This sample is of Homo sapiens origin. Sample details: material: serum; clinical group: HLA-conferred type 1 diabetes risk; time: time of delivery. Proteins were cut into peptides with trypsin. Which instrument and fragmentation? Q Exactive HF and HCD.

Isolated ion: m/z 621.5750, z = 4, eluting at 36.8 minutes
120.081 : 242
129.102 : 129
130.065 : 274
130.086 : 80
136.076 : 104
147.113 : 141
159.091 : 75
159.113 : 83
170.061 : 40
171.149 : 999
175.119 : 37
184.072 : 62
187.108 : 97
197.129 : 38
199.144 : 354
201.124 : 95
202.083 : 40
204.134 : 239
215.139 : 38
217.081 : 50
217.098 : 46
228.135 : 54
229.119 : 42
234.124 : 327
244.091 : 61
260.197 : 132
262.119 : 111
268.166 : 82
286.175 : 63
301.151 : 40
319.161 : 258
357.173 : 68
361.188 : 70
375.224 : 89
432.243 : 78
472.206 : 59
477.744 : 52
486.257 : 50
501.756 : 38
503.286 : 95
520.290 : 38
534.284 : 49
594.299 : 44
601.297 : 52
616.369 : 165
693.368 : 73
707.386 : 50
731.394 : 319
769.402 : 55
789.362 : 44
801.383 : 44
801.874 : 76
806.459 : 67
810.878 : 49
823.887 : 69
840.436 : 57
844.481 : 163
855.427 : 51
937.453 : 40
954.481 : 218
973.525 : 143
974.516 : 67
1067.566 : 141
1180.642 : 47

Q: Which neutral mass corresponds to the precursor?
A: First m/z − 1.00728, then × 4: 2482.271 Da.

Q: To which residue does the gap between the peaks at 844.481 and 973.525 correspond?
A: A gap of 129.044 fits glutamate (E), residue mass 129.043.

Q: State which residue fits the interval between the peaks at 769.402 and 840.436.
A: The difference is 71.034, which corresponds to alanine (A), residue mass 71.037.

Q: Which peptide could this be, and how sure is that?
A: NFVASHIANILNSEELDIQDLK 0.99

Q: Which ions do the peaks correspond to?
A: 120.081 -> imm. F, 129.102 -> y_1-H2O, 130.086 -> y_1-NH3, 147.113 -> y_1, 234.124 -> a_2, 260.197 -> y_2, 262.119 -> b_2, 361.188 -> b_3, 375.224 -> y_3, 472.206 -> int DIQD, 477.744 -> b_9^2+, 486.257 -> y_4-NH3, 503.286 -> y_4, 534.284 -> b_10^2+, 616.369 -> y_5, 731.394 -> y_6, 769.402 -> b_7, 840.436 -> b_8, 844.481 -> y_7, 937.453 -> b_9-NH3, 954.481 -> b_9, 973.525 -> y_8, 974.516 -> y_17-NH3^2+, 1067.566 -> b_10, 1180.642 -> b_11